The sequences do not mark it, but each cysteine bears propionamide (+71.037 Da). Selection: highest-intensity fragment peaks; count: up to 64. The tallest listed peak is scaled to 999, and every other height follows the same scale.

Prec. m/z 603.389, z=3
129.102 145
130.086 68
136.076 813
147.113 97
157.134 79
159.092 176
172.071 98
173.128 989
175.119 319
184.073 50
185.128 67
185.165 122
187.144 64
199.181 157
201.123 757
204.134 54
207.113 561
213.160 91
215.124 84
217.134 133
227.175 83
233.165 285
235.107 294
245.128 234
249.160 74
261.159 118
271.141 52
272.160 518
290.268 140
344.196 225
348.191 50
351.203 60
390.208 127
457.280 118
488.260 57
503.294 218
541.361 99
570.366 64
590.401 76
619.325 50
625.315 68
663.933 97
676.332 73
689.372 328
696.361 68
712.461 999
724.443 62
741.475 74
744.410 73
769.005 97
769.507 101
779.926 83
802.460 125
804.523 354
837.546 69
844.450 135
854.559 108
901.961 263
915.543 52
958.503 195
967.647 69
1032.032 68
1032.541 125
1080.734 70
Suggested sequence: SLALPFVLILTVPLRR
Estimated confidence: 0.99
Molecular formula: C87H150N22O19 | Share of listed intensity explained: 53% | Backbone bonds with an ion: 11 of 15 | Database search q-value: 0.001 | Protein: Band 3 anion transport protein (SLC4A1, P02730) | Residues: 856-871 | Protein's organism: Homo sapiens | Neutral mass: 1807.145 Da
Marked peaks: 175.119 y1, 541.361 y4, 741.475 y6, 854.559 y7, 967.647 y8, 1080.734 y9, 590.401 y10 2+, 663.933 y11 2+, 712.461 y12 2+, 769.005 y13 2+, 804.523 y14 2+, 201.123 b2, 272.160 b3, 724.443 y6-NH3, 173.128 a2, 157.134 int LA-CO, 185.128 int LA, 185.165 int VL-CO, 199.181 int LI-CO, 213.160 int VL, 217.134 int PF-CO, 227.175 int LI, 245.128 int PF, 344.196 int PFV, 457.280 int LPFV, 570.366 int PFVLI, 769.507 y13 2+ iso1

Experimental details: Sample species: Homo sapiens. The protein sample was treated with trypsin for digestion. Which instrument and fragmentation? Q Exactive and HCD.